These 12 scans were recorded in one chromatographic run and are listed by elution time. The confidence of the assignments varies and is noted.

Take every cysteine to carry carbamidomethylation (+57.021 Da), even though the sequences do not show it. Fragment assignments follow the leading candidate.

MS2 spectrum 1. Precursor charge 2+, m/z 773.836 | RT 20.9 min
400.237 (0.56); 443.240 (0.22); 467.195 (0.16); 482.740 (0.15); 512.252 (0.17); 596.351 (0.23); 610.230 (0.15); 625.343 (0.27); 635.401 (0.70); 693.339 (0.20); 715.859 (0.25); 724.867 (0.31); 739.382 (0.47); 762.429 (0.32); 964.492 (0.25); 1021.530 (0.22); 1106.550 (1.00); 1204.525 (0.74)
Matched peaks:
| m/z | ion |
|---|---|
| 400.237 | y3 |
| 596.351 | y5 |
| 1204.525 | y10 |
| 762.429 | y7-98 |
| 1106.550 | y10-98 |
Call: SPASPSCPS(ph)PVPQR
Probability correct: 0.85
Also possible: SPASPS(ph)CPSPVPQR (confidence 0.05)

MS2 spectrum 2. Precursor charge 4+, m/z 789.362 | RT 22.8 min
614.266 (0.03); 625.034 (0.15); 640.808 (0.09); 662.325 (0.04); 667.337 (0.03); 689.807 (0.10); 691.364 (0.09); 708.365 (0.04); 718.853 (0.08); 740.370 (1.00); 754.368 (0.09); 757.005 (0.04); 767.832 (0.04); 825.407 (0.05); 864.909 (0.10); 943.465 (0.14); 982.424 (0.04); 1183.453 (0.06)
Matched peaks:
| m/z | ion |
|---|---|
| 667.337 | y7 |
| 754.368 | y8 |
| 825.407 | y9 |
| 864.909 | y18^2 |
| 740.370 | y15-18^2 |
Call: S(ph)PVGKSPPSTGSTYGSSQKEESAASGGAAYTK
Probability correct: 0.20
Also possible: SPVGKS(ph)PPSTGSTYGSSQKEESAASGGAAYTK (confidence 0.20)

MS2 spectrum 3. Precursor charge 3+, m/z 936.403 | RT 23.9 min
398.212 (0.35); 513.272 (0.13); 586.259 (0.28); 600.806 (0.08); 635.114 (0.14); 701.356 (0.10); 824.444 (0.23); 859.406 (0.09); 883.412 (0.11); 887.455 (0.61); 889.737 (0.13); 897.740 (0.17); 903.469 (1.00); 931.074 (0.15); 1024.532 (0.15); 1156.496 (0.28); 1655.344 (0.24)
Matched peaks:
| m/z | ion |
|---|---|
| 513.272 | y5 |
| 701.356 | y7 |
| 887.455 | y9 |
| 1024.532 | y10 |
| 1156.496 | y23^2 |
| 600.806 | y12-18^2 |
| 398.212 | b4-98 |
Call: RATS(ph)PSSSVSGDFDDGHHSVSTPGPSR
Probability correct: 0.50
Also possible: -

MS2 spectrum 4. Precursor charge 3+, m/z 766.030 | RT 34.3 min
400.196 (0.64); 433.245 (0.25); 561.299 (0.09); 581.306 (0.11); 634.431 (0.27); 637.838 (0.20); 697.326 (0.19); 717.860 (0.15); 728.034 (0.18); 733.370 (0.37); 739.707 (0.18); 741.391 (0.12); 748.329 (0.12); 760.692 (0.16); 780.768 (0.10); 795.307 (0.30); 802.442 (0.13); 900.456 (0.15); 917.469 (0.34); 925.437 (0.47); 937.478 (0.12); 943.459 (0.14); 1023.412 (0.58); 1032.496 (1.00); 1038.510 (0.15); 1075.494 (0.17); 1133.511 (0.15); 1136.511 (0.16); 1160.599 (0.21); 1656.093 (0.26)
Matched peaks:
| m/z | ion |
|---|---|
| 433.245 | y4 |
| 561.299 | y5 |
| 802.442 | y7 |
| 917.469 | y8 |
| 1032.496 | y9 |
| 1160.599 | y10 |
| 795.307 | b7 |
| 1023.412 | b9 |
| 1136.511 | b10 |
| 1075.494 | b19^2 |
| 900.456 | y8-17 |
| 400.196 | b4-98 |
| 697.326 | b7-98 |
| 925.437 | b9-98 |
| 1038.510 | b10-98 |
| 733.370 | prec-98^3 |
Call: RSSS(ph)PAELDLKDDLQQTQGK
Probability correct: 0.75
Also possible: RSS(ph)SPAELDLKDDLQQTQGK (confidence 0.10); RS(ph)SSPAELDLKDDLQQTQGK (confidence 0.10)

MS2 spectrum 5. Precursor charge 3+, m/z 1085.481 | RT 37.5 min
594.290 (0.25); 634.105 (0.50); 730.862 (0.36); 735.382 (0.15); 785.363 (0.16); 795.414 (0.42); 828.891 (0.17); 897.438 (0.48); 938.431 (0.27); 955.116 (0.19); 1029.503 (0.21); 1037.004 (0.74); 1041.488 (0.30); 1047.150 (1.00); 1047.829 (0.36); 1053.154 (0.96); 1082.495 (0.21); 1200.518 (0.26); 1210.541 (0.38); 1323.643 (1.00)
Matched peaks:
| m/z | ion |
|---|---|
| 594.290 | y5 |
| 1082.495 | y9 |
| 1210.541 | y10 |
| 1323.643 | y11 |
| 730.862 | y12^2 |
| 897.438 | b8 |
Call: YISGPHELSTS(ph)QNDNAHLQCSLQTTMNK
Probability correct: 0.25
Also possible: YISGPHELS(ph)TSQNDNAHLQCSLQTTMNK (confidence 0.15); YISGPHELST(ph)SQNDNAHLQCSLQTTMNK (confidence 0.15)

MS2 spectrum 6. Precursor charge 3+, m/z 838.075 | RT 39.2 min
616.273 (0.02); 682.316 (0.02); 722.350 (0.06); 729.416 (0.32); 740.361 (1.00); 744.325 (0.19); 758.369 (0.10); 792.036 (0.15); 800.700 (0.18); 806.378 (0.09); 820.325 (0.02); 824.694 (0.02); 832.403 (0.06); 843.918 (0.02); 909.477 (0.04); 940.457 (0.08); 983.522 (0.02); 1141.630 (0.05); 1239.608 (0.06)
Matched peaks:
| m/z | ion |
|---|---|
| 729.416 | y7 |
| 1239.608 | y11 |
| 616.273 | b5 |
| 744.325 | b6 |
| 940.457 | b8 |
| 1141.630 | y11-98 |
| 832.403 | prec-17^3 |
Call: HTTFEQPVFSVSKQS(ph)PPISTSK
Probability correct: 0.50
Also possible: HTTFEQPVFSVS(ph)KQSPPISTSK (confidence 0.05)

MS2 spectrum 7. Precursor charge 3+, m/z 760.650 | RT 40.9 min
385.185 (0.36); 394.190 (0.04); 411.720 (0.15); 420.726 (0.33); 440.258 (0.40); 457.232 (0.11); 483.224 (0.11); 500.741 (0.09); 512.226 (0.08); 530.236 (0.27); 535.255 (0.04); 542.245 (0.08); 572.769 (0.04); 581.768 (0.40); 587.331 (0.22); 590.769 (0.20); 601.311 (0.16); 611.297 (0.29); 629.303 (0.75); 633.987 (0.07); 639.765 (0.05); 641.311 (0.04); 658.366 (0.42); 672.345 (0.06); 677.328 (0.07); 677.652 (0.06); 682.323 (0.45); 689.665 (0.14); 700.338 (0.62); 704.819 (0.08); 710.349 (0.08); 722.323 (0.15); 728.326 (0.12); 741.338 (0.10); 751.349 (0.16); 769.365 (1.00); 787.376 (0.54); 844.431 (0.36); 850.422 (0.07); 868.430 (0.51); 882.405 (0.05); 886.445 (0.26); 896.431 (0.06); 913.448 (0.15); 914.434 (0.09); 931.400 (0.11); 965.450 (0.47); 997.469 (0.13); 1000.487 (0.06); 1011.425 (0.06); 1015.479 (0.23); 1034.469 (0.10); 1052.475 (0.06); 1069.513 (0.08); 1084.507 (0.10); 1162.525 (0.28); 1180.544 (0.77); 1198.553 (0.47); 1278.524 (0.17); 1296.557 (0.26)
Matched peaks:
| m/z | ion |
|---|---|
| 440.258 | y4 |
| 587.331 | y5 |
| 658.366 | y6 |
| 844.431 | y8 |
| 1011.425 | y9 |
| 530.236 | b5 |
| 629.303 | b6 |
| 700.338 | b7 |
| 787.376 | b8 |
| 394.190 | b8^2 |
| 886.445 | b9 |
| 1015.479 | b10 |
| 913.448 | y9-98 |
| 457.232 | y9-98^2 |
| 1000.487 | y10-98 |
| 500.741 | y10-98^2 |
| 512.226 | b5-18 |
| 611.297 | b6-18 |
| 682.323 | b7-18 |
| 769.365 | b8-18 |
| 385.185 | b8-18^2 |
| 868.430 | b9-18 |
| 997.469 | b10-18 |
| 1084.507 | b11-98 |
| 601.311 | a6 |
| 672.345 | a7 |
Call: HTFSGVASVES(ph)SS(ph)GEAFHVGK
Probability correct: 0.75
Also possible: HTFSGVASVESS(ph)S(ph)GEAFHVGK (confidence 0.15); HTFSGVASVES(ph)S(ph)SGEAFHVGK (confidence 0.05)

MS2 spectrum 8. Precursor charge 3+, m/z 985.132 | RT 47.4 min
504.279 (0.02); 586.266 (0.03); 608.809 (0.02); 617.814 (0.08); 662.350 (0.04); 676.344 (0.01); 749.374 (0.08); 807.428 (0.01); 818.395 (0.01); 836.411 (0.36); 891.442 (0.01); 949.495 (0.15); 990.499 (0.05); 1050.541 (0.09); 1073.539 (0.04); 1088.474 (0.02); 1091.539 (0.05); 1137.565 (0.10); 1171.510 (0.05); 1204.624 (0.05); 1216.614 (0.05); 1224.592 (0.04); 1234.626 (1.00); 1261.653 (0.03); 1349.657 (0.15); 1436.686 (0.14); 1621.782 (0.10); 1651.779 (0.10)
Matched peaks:
| m/z | ion |
|---|---|
| 504.279 | y4 |
| 662.350 | y6 |
| 749.374 | y7 |
| 836.411 | y8 |
| 949.495 | y9 |
| 1050.541 | y10 |
| 1137.565 | y11 |
| 1234.626 | y12 |
| 617.814 | y12^2 |
| 1349.657 | y13 |
| 1436.686 | y14 |
| 1651.779 | y17 |
| 1088.474 | b10 |
| 818.395 | y8-18 |
| 1216.614 | y12-18 |
| 608.809 | y12-18^2 |
| 891.442 | b9-98 |
| 990.499 | b10-98 |
| 1091.539 | b11-98 |
| 1171.510 | b11-18 |
| 586.266 | b11-18^2 |
| 1204.624 | b12-98 |
| 1261.653 | b13-98 |
| 1621.782 | b17-98 |
Call: S(ph)QSLPHSATVTLGGTSDPSTLSSSALSER
Probability correct: 0.35
Also possible: SQS(ph)LPHSATVTLGGTSDPSTLSSSALSER (confidence 0.30); SQSLPHS(ph)ATVTLGGTSDPSTLSSSALSER (confidence 0.25); SQSLPHSAT(ph)VTLGGTSDPSTLSSSALSER (confidence 0.10)

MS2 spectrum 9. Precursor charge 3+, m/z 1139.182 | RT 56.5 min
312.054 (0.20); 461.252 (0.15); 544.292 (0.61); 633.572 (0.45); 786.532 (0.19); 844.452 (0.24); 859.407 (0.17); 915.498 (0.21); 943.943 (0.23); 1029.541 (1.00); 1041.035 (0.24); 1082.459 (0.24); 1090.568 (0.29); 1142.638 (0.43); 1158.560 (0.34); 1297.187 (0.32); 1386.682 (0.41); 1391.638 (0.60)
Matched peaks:
| m/z | ion |
|---|---|
| 461.252 | y4 |
| 844.452 | y8 |
| 915.498 | y9 |
| 1029.541 | y10 |
| 1142.638 | y11 |
| 1391.638 | y26-98^2 |
Call: IYCVACQELDS(ph)DVDKDNPALNAQAALSQAR
Probability correct: 0.40
Also possible: IY(ph)CVACQELDSDVDKDNPALNAQAALSQAR (confidence 0.20)

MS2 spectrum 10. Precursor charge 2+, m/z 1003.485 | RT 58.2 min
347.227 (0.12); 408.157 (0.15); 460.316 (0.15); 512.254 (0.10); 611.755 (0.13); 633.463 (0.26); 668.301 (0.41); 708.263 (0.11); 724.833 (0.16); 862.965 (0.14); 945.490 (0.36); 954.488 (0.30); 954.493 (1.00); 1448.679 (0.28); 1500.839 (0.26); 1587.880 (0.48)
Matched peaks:
| m/z | ion |
|---|---|
| 347.227 | y3 |
| 460.316 | y4 |
| 1500.839 | y14 |
| 1587.880 | y15 |
| 862.965 | y16^2 |
| 408.157 | b4-98 |
| 611.755 | b12-98^2 |
| 668.301 | b13-98^2 |
| 1448.679 | b14-98 |
| 724.833 | b14-98^2 |
| 954.493 | prec-98^2 |
Call: S(ph)NHSAQDSAVENLLLLSK
Probability correct: 0.90
Also possible: -

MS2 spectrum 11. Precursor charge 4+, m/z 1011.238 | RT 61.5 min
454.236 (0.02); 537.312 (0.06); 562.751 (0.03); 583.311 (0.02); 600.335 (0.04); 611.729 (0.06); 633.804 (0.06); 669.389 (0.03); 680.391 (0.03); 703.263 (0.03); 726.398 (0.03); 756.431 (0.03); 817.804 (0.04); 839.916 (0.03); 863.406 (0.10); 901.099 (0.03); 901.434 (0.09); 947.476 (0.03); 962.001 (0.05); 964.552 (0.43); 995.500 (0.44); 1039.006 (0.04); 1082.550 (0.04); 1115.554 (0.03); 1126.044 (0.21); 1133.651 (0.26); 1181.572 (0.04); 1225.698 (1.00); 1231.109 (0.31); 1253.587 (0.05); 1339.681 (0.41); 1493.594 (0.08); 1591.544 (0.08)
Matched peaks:
| m/z | ion |
|---|---|
| 1339.681 | y12 |
| 995.500 | y18^2 |
| 1039.006 | y19^2 |
| 1082.550 | y20^2 |
| 1126.044 | y21^2 |
| 1231.109 | y23^2 |
| 537.312 | y5-17 |
| 583.311 | b6-98 |
Call: SVVS(ph)DLEADDVKGSVPLSSSPPATHFPDETEITNPVPK
Probability correct: 0.25
Also possible: S(ph)VVSDLEADDVKGSVPLSSSPPATHFPDETEITNPVPK (confidence 0.20); SVVSDLEADDVKGS(ph)VPLSSSPPATHFPDETEITNPVPK (confidence 0.15)

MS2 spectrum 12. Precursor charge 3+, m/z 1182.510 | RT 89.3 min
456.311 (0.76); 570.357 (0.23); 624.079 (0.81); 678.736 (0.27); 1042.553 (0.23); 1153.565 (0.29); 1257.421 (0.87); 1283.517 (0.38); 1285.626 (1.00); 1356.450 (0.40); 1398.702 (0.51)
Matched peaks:
| m/z | ion |
|---|---|
| 456.311 | y4 |
| 570.357 | y5 |
| 1042.553 | y9 |
| 1285.626 | y11 |
| 1398.702 | y12 |
| 1356.450 | b15 |
| 1153.565 | y10-17 |
Call: TGGGGGAS(ph)GSDEDEVSEVESFILDQEDLDNPVLK
Probability correct: 0.20
Also possible: TGGGGGASGS(ph)DEDEVSEVESFILDQEDLDNPVLK (confidence 0.15); TGGGGGASGSDEDEVSEVES(ph)FILDQEDLDNPVLK (confidence 0.10); TGGGGGASGSDEDEVS(ph)EVESFILDQEDLDNPVLK (confidence 0.10)

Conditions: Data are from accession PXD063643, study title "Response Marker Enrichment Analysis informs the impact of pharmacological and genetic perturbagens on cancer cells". The sample was obtained from Homo sapiens. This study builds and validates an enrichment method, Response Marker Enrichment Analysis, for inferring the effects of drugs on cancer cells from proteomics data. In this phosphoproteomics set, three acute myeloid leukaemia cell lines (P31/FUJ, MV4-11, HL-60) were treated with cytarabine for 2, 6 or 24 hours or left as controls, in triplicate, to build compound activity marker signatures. Sample details: strain: HL-60; material: acute myeloid leukaemia cell line cells; health: acute myeloid leukaemia; treatment: cytarabine; dose: 2 µM; time: 2 h; extract: phosphopeptide enrichment (TiO2). The proteins had been digested by trypsin. The peptides were measured on Q Exactive.